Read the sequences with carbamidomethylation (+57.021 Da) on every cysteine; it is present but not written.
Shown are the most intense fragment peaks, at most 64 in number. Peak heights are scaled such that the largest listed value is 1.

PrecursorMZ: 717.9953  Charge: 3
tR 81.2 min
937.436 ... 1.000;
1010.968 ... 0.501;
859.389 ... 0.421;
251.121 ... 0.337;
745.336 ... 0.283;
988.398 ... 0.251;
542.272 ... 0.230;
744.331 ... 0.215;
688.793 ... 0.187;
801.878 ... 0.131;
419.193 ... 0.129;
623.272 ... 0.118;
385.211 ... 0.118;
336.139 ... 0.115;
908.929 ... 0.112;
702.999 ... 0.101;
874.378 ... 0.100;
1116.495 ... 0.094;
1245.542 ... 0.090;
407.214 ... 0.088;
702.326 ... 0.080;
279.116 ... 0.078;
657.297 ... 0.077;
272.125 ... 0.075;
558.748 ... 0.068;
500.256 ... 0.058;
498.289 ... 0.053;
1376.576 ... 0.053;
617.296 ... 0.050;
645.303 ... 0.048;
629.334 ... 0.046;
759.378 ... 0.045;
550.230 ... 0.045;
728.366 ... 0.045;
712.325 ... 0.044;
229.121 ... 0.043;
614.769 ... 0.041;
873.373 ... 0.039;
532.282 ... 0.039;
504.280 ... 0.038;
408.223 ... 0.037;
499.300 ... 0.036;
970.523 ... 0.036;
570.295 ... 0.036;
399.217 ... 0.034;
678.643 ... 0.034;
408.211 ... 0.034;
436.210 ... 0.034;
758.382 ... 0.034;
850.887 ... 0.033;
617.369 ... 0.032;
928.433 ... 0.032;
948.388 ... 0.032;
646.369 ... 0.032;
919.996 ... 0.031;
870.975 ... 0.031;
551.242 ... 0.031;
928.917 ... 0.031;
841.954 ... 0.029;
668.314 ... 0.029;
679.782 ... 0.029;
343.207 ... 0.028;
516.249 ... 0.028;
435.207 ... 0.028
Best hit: MFGVDILMEKDESDGYFR
Conf.: low
Alternatives: MFGVDIIMEKDESDGYFR [low]
Leucine and isoleucine cannot be told apart here.
Annotation (first sequence): a(2) (251.121); internal-GVD (272.125); b(2) (279.116); b(3) (336.139); internal-GVDI (385.211); internal-FGVD (419.193); b(4) (435.207); y(4) (542.272); b(5) (550.230); y(9)²⁺ (558.748); y(10)²⁺ (623.272); b(6)-H2O (645.303); y(5) (657.297); y(11)-H2O²⁺ (679.782); y(11)²⁺ (688.793); p-NH3³⁺ (712.325); y(6) (744.331); y(12)²⁺ (745.336); y(13)²⁺ (801.878); y(14)²⁺ (859.389); y(7) (873.373); y(15)²⁺ (908.929); y(16)-H2O²⁺ (928.433); y(16)-NH3²⁺ (928.917); y(16)²⁺ (937.436); y(8) (988.398); y(17)²⁺ (1010.968); y(9) (1116.495); y(10) (1245.542); y(11) (1376.576)

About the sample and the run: Sample species: Adineta vaga. Conditions of this sample: material: whole animal soluble protein extract. Cleavage enzyme: trypsin. Acquired on timsTOF Pro.